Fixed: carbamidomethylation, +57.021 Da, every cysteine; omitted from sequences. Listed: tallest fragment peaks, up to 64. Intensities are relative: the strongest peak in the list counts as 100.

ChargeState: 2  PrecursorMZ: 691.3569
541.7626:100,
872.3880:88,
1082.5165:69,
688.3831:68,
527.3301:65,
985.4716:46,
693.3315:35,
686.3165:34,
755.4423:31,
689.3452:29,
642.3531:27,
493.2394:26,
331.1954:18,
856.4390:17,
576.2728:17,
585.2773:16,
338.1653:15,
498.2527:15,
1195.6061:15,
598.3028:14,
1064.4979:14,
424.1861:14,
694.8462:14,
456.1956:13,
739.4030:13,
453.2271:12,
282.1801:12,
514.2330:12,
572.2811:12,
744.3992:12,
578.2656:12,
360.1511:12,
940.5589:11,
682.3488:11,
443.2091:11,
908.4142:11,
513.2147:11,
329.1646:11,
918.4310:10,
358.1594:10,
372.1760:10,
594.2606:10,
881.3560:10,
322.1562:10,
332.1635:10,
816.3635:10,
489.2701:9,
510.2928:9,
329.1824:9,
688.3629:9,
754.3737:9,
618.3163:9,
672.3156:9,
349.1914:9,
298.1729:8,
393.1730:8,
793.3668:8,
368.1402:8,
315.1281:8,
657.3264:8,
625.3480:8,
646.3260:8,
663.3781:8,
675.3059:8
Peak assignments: 282.18 = b3-H2O, 298.17 = int(SLP), 493.24 = y9^2+, 498.25 = int(PLGET), 514.23 = y4, 541.76 = y10^2+, 585.28 = y5, 598.30 = y11^2+, 682.35 = p-H2O^2+, 686.32 = y6, 872.39 = y8, 985.47 = y9, 1064.50 = y10-H2O, 1082.52 = y10, 1195.61 = y11
Candidate sequences:
1. VSLPLGETASHDR | confident
Modifications: none; Molecular formula: C58H96N18O21; Mass error: -0.4 ppm; Explained intensity: 40%; Bond coverage: 7 of 12; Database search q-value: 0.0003; Observed mass: 1380.699 Da; Order taken from the database: V1-S2, G6-E7, S10-R13

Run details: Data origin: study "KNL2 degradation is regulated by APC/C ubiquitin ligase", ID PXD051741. The sample was prepared from Arabidopsis thaliana. Recorded for this sample: extract: IgG bead affinity purification, in-gel tryptic digest. Protein cleavage by trypsin. Data were collected on maXis.